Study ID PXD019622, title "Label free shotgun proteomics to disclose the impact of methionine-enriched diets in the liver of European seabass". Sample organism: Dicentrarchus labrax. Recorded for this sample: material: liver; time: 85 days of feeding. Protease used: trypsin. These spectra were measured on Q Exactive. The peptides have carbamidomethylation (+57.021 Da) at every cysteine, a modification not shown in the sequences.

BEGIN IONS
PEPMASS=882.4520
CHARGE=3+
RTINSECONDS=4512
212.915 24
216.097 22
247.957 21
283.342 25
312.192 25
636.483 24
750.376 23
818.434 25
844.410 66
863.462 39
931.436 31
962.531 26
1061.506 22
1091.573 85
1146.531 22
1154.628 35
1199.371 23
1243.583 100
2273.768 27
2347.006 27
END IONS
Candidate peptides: {"ILQEHELVEPLTPSGASPNQAQMR": 0.90}
Modified residues: none
Molecular formula: C113H185N33O38S
Precursor error: +2.4 ppm
Intensity explained: 63%
From protein: Receptor protein-tyrosine kinase (erbb2, A0A8C4F0S9)
Residues: 685-708
Measured neutral mass: 2644.334 Da
Order not shown by the fragments: I1-E6, P10-T12, S14-A16, P18-R24
Peak annotations:
1243.583: y12
1091.573: b9
844.410: y7
863.462: b7
931.436: y8
962.531: b8
312.192: int. PLT
750.376: b6
1146.531: y11
216.097: int. SGA